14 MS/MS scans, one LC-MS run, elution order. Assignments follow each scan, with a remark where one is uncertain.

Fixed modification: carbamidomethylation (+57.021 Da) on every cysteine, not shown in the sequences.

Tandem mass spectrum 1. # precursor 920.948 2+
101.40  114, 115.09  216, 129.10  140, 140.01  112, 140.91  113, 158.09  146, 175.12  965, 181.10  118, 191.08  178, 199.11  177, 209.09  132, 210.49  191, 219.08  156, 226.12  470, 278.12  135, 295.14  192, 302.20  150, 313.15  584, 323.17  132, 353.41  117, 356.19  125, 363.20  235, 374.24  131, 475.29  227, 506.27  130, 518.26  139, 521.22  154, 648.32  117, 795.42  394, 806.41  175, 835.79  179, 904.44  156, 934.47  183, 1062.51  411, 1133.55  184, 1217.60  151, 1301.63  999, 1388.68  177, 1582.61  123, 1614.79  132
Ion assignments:
158.09  y1-NH3+
175.12  y1+
199.11  a2+
209.09  b2-H2O+
226.12  internal PQ
295.14  internal PQS-H2O
313.15  internal PQS
323.17  internal PPQ
363.20  y3+
648.32  y6+
806.41  y8+
934.47  y10+
1062.51  y12+
1133.55  y13+
1301.63  y15+
1388.68  y16+
Best match: EPPQSPAAGAGASAAVDSTR with an M+1 precursor 90%

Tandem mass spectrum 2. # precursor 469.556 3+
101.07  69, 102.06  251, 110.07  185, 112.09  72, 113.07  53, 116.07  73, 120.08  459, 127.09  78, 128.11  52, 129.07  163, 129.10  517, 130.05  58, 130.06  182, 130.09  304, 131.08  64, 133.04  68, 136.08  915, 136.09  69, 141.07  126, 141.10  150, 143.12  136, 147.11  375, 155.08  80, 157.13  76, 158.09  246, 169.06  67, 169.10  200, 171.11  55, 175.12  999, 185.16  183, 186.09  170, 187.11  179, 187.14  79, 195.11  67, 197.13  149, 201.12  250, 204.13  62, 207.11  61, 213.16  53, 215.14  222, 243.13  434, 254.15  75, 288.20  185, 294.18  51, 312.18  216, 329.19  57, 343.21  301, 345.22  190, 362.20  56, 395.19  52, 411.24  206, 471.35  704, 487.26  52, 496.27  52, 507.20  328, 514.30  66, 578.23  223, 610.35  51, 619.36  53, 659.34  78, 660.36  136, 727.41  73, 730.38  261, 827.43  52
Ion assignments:
101.07  immonium Q
102.06  immonium E
112.09  immonium R-NH3
133.04  immonium C(cam)
158.09  a2+
169.06  b2-NH3+
175.12  y1+
186.09  b2+
507.20  y4+
578.23  y5+
827.43  b8+
Best match: NAGQITELAGCDR with an M+2 precursor 50%

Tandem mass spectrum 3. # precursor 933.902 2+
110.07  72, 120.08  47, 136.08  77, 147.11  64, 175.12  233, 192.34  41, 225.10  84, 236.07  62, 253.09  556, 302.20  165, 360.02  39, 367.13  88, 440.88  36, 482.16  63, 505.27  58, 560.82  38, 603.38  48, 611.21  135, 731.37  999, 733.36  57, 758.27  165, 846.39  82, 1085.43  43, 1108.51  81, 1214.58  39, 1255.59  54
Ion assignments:
110.07  immonium H
120.08  immonium F
136.08  immonium Y
175.12  y1+
225.10  a2+
253.09  b2+
367.13  b3+
482.16  b4+
505.27  y5+
611.21  b5+
731.37  y7+
758.27  b6+
846.39  y8+
1108.51  y10+
1255.59  y11+
Best match: DHNDEFYVDPETGATR with an M+1 precursor 99%

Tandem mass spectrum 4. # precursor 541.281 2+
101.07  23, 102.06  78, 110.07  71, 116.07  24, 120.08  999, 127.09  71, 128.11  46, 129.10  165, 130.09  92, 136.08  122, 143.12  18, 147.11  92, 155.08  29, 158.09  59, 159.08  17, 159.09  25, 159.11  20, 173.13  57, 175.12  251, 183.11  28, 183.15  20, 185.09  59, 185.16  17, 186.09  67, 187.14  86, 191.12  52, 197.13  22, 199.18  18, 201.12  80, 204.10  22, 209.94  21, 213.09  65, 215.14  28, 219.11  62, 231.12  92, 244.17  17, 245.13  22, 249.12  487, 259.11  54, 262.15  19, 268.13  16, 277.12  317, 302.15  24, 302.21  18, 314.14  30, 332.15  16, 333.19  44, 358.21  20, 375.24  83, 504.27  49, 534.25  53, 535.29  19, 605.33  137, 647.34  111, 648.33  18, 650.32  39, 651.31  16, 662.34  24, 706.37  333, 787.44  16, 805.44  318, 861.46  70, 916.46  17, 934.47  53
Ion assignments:
102.06  immonium E
120.08  immonium F
158.09  y1-NH3+
173.13  internal VT-CO
175.12  y1+
183.11  internal VT-H2O
201.12  internal VT
245.13  y2-NH3+
249.12  a2+
259.11  b2-H2O+
262.15  y2+
277.12  b2+
314.14  internal TTE-H2O
332.15  internal TTE
358.21  y3-NH3+
375.24  y3+
504.27  y4+
605.33  y5+
706.37  y6+
787.44  y7-H2O+
805.44  y7+
916.46  y8-H2O+
934.47  y8+
Best match: FEVTTELSR 99%

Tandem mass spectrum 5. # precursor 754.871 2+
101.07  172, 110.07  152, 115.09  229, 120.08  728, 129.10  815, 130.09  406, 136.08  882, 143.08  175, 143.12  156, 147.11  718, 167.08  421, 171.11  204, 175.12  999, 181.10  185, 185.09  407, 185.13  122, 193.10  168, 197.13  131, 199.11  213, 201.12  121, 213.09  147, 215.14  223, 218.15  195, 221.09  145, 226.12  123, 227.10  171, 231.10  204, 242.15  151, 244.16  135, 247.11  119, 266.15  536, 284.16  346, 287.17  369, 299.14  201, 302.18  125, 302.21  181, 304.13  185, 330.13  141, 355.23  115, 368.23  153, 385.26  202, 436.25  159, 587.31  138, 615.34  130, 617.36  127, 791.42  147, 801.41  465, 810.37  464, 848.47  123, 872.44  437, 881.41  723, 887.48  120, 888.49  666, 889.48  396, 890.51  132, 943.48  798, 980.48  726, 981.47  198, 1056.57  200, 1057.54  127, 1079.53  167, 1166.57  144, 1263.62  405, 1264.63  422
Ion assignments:
136.08  immonium Y
175.12  y1+
193.10  a2+
221.09  b2+
304.13  b3-H2O+
368.23  y3-NH3+
385.26  y3+
615.34  y5+
801.41  y7+
872.44  y8+
943.48  y9+
1056.57  y10+
Best match: GYTEIAAGETEPLR with an M+2 precursor 90%

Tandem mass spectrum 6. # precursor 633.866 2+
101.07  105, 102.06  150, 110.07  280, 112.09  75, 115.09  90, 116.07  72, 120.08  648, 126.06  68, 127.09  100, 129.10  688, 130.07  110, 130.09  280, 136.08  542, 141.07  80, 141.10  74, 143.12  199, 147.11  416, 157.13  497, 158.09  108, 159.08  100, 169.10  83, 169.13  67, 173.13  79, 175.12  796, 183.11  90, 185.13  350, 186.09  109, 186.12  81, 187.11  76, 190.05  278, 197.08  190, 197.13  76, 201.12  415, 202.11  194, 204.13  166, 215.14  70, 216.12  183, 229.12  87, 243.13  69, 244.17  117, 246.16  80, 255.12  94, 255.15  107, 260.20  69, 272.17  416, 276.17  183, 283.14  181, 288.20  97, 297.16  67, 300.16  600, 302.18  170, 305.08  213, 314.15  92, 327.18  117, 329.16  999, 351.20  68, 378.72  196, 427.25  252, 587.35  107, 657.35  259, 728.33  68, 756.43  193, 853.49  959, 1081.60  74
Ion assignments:
101.07  immonium Q
112.09  immonium R-NH3
157.13  a2+
158.09  y1-NH3+
175.12  y1+
185.13  b2+
276.17  y2+
297.16  internal PQA
300.16  b3+
378.72  y7++
427.25  y8++
756.43  y7+
853.49  y8+
1081.60  y10+
Best match: AIDIPPQAAITR with an M+1 precursor 99%

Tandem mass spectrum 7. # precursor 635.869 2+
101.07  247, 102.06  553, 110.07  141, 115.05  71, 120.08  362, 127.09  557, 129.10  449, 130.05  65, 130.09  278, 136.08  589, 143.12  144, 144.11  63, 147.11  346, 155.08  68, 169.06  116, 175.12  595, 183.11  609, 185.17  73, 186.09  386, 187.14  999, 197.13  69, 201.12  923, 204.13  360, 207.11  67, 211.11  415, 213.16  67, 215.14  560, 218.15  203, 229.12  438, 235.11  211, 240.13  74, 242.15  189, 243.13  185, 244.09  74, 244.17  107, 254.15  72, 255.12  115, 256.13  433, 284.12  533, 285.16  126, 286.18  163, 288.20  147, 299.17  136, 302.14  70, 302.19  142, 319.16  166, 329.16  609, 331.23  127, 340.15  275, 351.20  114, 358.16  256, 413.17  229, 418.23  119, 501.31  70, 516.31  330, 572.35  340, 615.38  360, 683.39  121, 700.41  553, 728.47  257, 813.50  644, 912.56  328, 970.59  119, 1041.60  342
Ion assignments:
101.07  immonium Q
102.06  a1+
175.12  y1+
201.12  a2+
211.11  b2-H2O+
229.12  b2+
299.17  internal ANI
340.15  b3-H2O+
358.16  b3+
501.31  y4+
572.35  y5+
683.39  y6-NH3+
700.41  y6+
813.50  y7+
912.56  y8+
1041.60  y9+
Best match: EVEVLQANIVR with an M+1 precursor 90%

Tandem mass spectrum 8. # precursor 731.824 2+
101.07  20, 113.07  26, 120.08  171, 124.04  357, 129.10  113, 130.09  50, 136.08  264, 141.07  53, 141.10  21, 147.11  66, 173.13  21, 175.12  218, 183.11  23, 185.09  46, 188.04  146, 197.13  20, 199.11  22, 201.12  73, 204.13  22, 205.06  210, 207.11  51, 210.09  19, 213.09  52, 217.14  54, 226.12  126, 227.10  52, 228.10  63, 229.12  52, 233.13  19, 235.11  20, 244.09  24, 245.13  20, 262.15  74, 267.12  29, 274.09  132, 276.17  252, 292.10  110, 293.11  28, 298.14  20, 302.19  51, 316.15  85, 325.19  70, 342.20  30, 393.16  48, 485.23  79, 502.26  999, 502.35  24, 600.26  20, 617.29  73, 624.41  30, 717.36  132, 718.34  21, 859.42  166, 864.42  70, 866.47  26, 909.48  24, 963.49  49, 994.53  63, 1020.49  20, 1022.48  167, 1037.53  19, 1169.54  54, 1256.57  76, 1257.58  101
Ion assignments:
120.08  immonium F
136.08  immonium Y
141.07  b2-CH4SO+
175.12  y1+
185.09  internal DP-CO
199.11  internal PE-CO
201.12  internal LD-CO
205.06  b2+
207.11  internal SF-CO
213.09  internal DP
227.10  internal PE
228.10  b3-CH4SO+
229.12  internal LD
235.11  internal SF
274.09  b3-H2O+
276.17  y2+
292.10  b3+
293.11  internal YE
485.23  y4-NH3+
502.26  y4+
600.26  y5-NH3+
617.29  y5+
859.42  y7+
1022.48  y8+
1169.54  y9+
Best match: GM[+15.9949]SFYELDPETR with an M+2 precursor 99%

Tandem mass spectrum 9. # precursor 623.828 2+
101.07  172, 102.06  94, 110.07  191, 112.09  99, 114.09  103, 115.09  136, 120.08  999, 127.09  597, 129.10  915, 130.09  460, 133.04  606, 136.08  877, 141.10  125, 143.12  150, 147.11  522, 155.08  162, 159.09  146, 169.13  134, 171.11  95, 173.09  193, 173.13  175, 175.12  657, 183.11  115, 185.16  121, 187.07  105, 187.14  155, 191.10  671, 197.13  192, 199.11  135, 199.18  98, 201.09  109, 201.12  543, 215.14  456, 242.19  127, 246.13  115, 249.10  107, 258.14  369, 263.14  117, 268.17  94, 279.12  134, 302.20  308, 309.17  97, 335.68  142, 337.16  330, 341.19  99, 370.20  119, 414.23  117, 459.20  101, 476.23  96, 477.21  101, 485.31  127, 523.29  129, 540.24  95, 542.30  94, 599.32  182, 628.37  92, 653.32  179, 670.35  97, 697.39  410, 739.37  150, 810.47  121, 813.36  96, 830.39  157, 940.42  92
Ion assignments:
102.06  immonium E
133.04  immonium C(cam)
173.09  y2-H2O+
191.10  y2+
268.17  b2-NH3+
335.68  b7++
414.23  b3+
542.30  b5+
599.32  b6+
653.32  b7-NH3+
670.35  b7+
813.36  b8-NH3+
830.39  b8+
Best match: IK[+43.0058]EAGGACLLTA 35%

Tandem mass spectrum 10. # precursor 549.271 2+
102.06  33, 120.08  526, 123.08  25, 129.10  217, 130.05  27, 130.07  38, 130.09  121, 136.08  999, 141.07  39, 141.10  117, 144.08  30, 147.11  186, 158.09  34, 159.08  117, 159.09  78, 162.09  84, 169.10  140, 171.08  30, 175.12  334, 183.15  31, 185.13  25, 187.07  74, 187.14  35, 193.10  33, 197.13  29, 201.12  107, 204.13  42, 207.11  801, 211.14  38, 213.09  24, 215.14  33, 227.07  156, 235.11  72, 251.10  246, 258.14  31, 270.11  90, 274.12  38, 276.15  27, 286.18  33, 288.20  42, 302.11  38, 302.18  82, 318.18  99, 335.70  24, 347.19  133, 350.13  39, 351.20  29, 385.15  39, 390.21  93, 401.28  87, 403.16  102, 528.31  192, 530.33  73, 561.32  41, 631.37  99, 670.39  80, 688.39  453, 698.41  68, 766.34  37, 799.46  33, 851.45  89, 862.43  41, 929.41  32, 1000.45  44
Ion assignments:
102.06  immonium E
120.08  immonium F
129.10  y1-H2O+
130.09  y1-NH3+
147.11  y1+
159.09  immonium W
207.11  a2+
235.11  b2+
258.14  y2-H2O+
276.15  y2+
286.18  internal TIA
347.19  y3+
350.13  b3+
385.15  internal DWT-H2O
403.16  internal DWT
561.32  y5+
862.43  y7+
Best match: SFDWTIAEK with an M+1 precursor 85%

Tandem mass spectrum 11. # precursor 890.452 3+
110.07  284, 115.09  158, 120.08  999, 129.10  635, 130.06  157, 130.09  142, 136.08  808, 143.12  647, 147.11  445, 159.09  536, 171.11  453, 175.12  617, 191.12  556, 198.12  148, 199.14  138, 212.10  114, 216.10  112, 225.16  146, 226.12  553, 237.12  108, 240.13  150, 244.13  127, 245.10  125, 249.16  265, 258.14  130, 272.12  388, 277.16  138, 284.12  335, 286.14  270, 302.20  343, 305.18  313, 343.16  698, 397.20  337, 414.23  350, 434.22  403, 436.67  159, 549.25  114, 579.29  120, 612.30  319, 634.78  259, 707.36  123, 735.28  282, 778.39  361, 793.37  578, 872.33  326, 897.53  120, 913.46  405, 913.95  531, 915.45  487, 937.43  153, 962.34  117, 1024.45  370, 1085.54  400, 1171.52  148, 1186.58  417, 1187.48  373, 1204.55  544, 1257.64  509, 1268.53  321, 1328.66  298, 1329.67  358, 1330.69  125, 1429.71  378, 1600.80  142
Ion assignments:
110.07  immonium H
120.08  immonium F
143.12  a2+
171.11  b2+
175.12  y1+
226.12  internal TAA-H2O
244.13  internal TAA
258.14  a3+
272.12  internal VDG
284.12  internal PEG
286.14  b3+
343.16  b4+
579.29  y5+
612.30  b7-H2O+
707.36  y6+
778.39  y7+
913.46  y18++
913.95  y18++ iso1
915.45  y8+
1085.54  y10+
1186.58  y11+
1257.64  y12+
1328.66  y13+
1329.67  y13+ iso1
1429.71  y14+
Best match: AVDGVTSVNPEGLTAATGIHAQAFADR with an M+1 precursor 98%

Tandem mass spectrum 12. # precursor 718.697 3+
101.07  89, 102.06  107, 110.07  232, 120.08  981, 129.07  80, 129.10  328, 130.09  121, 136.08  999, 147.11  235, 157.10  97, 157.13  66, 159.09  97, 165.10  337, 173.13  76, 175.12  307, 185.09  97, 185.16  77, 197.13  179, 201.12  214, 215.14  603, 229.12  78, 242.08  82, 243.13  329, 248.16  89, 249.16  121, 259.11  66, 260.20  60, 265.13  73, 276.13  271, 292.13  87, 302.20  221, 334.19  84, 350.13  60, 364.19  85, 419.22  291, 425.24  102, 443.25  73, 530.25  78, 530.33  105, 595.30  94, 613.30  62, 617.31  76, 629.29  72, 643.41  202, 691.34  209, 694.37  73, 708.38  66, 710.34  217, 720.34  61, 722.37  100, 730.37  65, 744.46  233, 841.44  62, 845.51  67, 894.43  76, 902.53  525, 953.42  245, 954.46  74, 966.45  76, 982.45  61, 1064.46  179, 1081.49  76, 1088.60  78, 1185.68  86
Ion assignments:
101.07  immonium Q
102.06  a1+
129.10  y1-H2O+
130.09  y1-NH3+
136.08  immonium Y
147.11  y1+
215.14  a2+
243.13  b2+
248.16  y2+
419.22  y4+
425.24  b4-H2O+
443.25  b4+
530.25  y5-NH3+
710.34  y6+
841.44  b8-H2O+
953.42  y8+
1064.46  y9-NH3+
1081.49  y9+
Best match: EILSSTVELVQNEYQGNTK with an M+2 precursor 90%

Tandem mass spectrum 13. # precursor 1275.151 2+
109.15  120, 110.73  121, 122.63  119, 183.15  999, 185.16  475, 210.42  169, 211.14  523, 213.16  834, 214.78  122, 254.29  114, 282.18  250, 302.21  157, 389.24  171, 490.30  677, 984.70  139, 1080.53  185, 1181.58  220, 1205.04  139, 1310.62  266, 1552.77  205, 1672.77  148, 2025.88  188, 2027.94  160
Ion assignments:
183.15  internal PI-CO
185.16  a2+
211.14  internal PI
213.16  b2+
282.18  internal PIA
389.24  y3+
490.30  y4+
1080.53  y9+
1181.58  y10+
1310.62  y11+
1552.77  y13+
2025.88  y18+
Best match: VLVPIAEGSEEIETTCITDTLTR with an M+2 precursor 90%

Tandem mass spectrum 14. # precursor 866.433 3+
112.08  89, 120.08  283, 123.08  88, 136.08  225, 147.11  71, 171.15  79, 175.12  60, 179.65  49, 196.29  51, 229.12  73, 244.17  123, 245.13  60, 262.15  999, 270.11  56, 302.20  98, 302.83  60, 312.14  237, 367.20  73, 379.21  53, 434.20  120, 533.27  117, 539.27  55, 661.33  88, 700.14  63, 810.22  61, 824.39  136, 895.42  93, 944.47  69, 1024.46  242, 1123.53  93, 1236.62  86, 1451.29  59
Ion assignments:
120.08  immonium F
136.08  immonium Y
171.15  a2+
175.12  y1+
229.12  internal VE
245.13  y2-NH3+
262.15  y2+
434.20  y4+
533.27  y5+
661.33  y6+
824.39  y7+
895.42  y8+
944.47  b9-NH3+
1024.46  y9+
1123.53  y10+
1236.62  y11+
Best match: VVNTATVEFPMTALVEAYQVGN[+0.9840]SR 90%

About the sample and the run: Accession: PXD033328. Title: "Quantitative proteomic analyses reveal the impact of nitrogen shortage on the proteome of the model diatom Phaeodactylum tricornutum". Species: Phaeodactylum tricornutum. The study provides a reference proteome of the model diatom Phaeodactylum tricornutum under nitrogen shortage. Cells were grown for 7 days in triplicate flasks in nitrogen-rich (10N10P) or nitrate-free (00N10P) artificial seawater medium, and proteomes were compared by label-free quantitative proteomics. 20 µg protein stacked in NuPAGE gel, in-gel trypsin digestion, tip-based strong cation exchange into 4 fractions, C18 desalting; nanoLC (Reprosil C18, 140 min gradient) on Q Exactive HF, data-dependent MS/MS. Recorded for this sample: strain: Pt1 CCMP2561; material: cells; time: 7 days. Enzyme: trypsin. Measured on Q Exactive HF (HCD).